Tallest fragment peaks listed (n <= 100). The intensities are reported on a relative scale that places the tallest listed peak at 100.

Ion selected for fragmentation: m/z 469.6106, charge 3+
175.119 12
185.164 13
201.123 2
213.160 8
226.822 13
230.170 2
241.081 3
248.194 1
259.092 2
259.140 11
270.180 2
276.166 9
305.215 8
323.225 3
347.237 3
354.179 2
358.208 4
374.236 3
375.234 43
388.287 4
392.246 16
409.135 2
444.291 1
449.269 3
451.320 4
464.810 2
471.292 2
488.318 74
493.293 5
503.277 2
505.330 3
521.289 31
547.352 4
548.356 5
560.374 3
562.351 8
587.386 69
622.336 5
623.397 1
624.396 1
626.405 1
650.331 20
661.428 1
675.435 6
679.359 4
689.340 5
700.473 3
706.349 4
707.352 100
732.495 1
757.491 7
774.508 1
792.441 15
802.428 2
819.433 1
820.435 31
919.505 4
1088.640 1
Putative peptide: (tmtpro)-SEEGIVLVTR
How sure: 99%
Bond coverage: 9 of 9 | Neutral mass: 1405.810 Da | Stretches of unproven order: none
Assigned peaks: 175.119 y1, 185.164 internal IV-CO, 201.123 internal VT, 213.160 internal IV, 241.081 internal EE-H2O, 259.092 internal EE, 259.140 y2-NH3, 270.180 internal GIV, 276.166 y2, 305.215 intact tag, 358.208 y3-NH3, 375.234 y3, 392.246 b1, 471.292 y4-NH3, 488.318 y4, 493.293 a2, 503.277 b2-H2O, 521.289 b2, 587.386 y5, 622.336 a3, 650.331 b3, 679.359 a4, 689.340 b4-H2O, 700.473 y6, 707.352 b4, 757.491 y7, 792.441 a5, 802.428 b5-H2O, 820.435 b5, 919.505 b6

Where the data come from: Protease for the digest: trypsin. MS/MS acquired on Orbitrap Fusion Lumos.